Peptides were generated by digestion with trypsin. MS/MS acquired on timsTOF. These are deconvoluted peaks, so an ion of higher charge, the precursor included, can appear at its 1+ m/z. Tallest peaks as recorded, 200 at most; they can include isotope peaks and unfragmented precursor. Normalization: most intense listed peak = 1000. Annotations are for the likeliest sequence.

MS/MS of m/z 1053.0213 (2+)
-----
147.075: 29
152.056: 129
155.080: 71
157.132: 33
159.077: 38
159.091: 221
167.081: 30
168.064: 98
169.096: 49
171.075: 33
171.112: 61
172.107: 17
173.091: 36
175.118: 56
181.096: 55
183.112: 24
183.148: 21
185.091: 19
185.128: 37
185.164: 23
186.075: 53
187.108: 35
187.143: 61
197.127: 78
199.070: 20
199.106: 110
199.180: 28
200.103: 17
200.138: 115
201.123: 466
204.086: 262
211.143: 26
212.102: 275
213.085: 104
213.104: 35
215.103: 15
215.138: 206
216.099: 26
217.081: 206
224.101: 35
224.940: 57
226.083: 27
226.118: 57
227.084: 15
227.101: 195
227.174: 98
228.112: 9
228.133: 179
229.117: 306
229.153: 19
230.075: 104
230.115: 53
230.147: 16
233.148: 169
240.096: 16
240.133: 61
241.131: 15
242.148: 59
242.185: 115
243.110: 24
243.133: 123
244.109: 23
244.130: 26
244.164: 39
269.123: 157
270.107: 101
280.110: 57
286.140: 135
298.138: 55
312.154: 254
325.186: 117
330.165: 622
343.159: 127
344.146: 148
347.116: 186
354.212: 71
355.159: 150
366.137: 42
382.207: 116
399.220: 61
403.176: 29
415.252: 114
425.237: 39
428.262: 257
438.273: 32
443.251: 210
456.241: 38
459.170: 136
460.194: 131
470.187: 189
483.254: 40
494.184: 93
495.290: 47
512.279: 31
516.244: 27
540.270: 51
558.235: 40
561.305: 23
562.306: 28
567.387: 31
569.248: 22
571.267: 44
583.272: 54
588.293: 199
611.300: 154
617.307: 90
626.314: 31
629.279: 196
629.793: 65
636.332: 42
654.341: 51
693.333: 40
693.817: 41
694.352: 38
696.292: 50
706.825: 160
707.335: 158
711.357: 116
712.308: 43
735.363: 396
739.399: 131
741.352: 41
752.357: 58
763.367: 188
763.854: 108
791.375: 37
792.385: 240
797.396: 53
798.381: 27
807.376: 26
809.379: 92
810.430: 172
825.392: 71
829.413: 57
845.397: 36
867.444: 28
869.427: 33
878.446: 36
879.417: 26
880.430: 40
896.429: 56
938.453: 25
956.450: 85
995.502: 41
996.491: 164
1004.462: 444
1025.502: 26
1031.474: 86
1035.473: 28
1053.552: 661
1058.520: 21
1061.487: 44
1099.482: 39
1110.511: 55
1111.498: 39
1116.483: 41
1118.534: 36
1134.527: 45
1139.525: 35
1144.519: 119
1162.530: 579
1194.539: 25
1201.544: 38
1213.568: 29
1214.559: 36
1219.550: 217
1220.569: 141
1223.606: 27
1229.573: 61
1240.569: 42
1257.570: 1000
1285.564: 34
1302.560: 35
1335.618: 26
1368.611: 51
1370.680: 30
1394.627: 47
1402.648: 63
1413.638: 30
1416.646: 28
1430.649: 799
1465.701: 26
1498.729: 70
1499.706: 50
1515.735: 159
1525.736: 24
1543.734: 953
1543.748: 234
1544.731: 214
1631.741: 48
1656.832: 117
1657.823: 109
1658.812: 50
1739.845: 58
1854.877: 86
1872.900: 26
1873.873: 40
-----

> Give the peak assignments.
  233.148 y2
  562.306 y5
  1370.680 y14
  242.185 b2
  428.262 b3
  588.293 b4
  735.363 b5
  792.385 b6
  1004.462 b8
  1061.487 b9
  1162.530 b10
  1219.550 b11
  1430.649 b13
  1543.734 b14
  1872.900 b17
  215.138 y2-H2O
  330.165 y3-H2O
  571.267 b4-NH3
  1144.519 b10-H2O
  1201.544 b11-H2O
  706.825 b13-H2O++
  763.367 b14-H2O++
  763.854 b14-NH3++
  1739.845 b16-H2O
  1854.877 b17-H2O
  1402.648 a13
  1515.735 a14
  216.099 GTG internal
  269.123 GPN internal
  270.107 GPD internal
  325.186 PNI internal
  382.207 GPNI internal
  443.251 ILTD internal
  494.184 WC[Carbamidomethyl]F internal
  654.341 PNILTD internal
  159.091 immonium W
  1544.731 b14 isotope

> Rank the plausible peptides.
KIWC[Carbamidomethyl]FGPDGTGPNILTDIT
Match probability: 0.99

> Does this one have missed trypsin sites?
missed=1; after K1.

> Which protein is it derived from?
Elongation factor 2 (Eef2, P58252), residues 648 to 666.

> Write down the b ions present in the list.
b2, b3, b4, b5, b6, b8, b9, b10, b11, b13, b14 and b17.

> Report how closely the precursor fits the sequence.
The computed m/z is 1053.0222; the error is therefore -0.9 ppm.